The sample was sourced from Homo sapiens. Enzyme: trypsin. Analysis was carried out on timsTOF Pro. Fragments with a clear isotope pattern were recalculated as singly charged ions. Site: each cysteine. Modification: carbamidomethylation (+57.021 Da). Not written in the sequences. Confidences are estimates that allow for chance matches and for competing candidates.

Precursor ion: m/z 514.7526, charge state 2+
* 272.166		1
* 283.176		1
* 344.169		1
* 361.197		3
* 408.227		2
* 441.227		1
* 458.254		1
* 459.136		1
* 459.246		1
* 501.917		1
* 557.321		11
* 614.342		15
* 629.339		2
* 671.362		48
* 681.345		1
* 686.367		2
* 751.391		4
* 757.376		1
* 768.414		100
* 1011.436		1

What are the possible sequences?
1) EMPGGPVWR	near certain, 99%

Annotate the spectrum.
361.197 (y2+), 557.321 (y4+), 614.342 (y5+), 671.362 (y6+), 768.414 (y7+), 344.169 (y2-NH3+), 751.391 (y7-NH3+), 408.227 (int PGGPV)

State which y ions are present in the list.
y2, y4, y5, y6 and y7.